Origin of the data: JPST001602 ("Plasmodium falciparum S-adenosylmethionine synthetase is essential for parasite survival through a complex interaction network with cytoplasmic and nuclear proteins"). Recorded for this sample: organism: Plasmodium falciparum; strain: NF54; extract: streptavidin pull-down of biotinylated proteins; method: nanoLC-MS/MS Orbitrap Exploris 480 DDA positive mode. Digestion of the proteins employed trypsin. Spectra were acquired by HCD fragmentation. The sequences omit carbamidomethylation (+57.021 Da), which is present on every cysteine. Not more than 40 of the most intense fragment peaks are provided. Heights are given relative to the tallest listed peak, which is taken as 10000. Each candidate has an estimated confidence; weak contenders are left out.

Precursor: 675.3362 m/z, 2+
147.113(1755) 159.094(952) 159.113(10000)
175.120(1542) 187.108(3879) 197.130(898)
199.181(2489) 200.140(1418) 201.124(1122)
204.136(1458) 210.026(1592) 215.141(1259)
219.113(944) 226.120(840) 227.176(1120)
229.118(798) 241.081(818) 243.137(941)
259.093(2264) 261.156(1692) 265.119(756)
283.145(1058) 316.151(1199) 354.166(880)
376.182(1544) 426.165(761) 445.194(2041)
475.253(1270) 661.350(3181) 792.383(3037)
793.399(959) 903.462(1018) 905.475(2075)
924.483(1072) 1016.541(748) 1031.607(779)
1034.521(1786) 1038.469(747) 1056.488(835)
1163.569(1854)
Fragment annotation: 147.11 y1, 159.11 a2, 187.11 b2, 201.12 int VE-CO, 215.14 int EI-CO, 229.12 int VE, 241.08 int EE-H2O, 243.14 int EI, 259.09 int EE, 261.16 y2, 316.15 b3, 376.18 y3, 445.19 b4, 475.25 y4, 661.35 y6, 792.38 y7, 905.48 y8, 1034.52 y9, 1163.57 y10
Best match: SVEEIMSVVDNK (confidence 99%)
Mass error: +2.5 ppm; Bonds covered: 9 of 11; Precursor neutral mass: 1348.658 Da